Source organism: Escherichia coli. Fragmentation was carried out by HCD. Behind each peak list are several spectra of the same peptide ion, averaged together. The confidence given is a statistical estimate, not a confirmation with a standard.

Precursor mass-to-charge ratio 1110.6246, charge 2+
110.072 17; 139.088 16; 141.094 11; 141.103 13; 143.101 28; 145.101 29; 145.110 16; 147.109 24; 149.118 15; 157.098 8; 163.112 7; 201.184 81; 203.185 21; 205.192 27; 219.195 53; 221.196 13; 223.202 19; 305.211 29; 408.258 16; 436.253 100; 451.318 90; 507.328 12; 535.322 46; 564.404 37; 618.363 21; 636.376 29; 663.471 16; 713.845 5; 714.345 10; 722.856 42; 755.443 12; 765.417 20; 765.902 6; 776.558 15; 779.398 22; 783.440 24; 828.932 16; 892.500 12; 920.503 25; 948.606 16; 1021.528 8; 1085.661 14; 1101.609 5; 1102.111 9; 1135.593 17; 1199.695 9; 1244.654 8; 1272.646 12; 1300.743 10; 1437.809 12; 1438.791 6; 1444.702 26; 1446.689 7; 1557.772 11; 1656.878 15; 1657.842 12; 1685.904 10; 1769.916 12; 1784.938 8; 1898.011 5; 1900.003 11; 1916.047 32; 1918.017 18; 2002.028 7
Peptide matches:
- (itraq8)-MVTFHTNHGDIVIK(itraq8): 0.99
Elemental formula: C86[13C]14H162N26[15N]2O26S | Theoretical neutral mass: 2219.2346 Da | Bond coverage: 12 of 13 | Taxon: Escherichia coli
Peak labels: [(110.07, "imm. H"), (305.21, "cleaved tag"), (408.26, "a1+"), (436.25, "b1+"), (451.32, "y1+"), (507.33, "a2+"), (535.32, "b2+"), (564.40, "y2+"), (618.36, "b3-H2O+"), (636.38, "b3+"), (663.47, "y3+"), (713.85, "b10-H2O++"), (714.35, "b10-NH3++"), (722.86, "b10++"), (755.44, "a4+"), (765.42, "b4-H2O+"), (776.56, "y4+"), (779.40, "b11++"), (783.44, "b4+"), (828.93, "b12++"), (892.50, "a5+"), (920.50, "b5+"), (948.61, "y6+"), (1021.53, "b6+"), (1085.66, "y7+"), (1101.61, "prec-H2O++"), (1102.11, "prec-NH3++"), (1135.59, "b7+"), (1199.70, "y8+"), (1244.65, "a8+"), (1272.65, "b8+"), (1300.74, "y9+"), (1437.81, "y10+"), (1438.79, "y10+ M+1"), (1444.70, "b10+"), (1557.77, "b11+"), (1656.88, "b12+"), (1685.90, "y12+"), (1769.92, "b13+")]